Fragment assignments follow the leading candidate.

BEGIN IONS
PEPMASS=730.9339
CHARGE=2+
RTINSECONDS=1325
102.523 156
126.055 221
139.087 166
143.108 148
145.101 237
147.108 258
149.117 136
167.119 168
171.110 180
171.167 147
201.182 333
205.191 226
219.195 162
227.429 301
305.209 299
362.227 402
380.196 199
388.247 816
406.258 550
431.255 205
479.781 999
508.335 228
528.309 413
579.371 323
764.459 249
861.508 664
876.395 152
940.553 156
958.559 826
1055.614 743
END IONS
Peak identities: 508.335 y2, 579.371 y3, 764.459 y5, 861.508 y6, 431.255 y6++, 958.559 y7, 479.781 y7++, 1055.614 y8, 528.309 y8++, 406.258 b1, 305.209 whole tag
Putative peptide: (itraq8)-TPPPGQAGK(itraq8)
Confidence in the match: 0.99
Modifications: an iTRAQ 8-plex tag on the N-terminus and an iTRAQ 8-plex tag on K9
Formula: C51[13C]14H109N17[15N]2O18
Monoisotopic mass: 1459.8608 Da
Error: -5.2 ppm
Intensity explained: 55%
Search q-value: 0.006
Measured neutral mass: 1459.853 Da
Residues the ladder does not order: G5-Q6, G8-K9

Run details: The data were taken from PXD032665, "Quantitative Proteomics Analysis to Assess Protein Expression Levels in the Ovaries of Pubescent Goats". Species sampled: Capra hircus. Conditions of this sample: strain: Anhui white goat; material: ovary; itraq mix: prepubertal and pubertal ovaries. Protease: trypsin. MS/MS acquired on Q Exactive HF.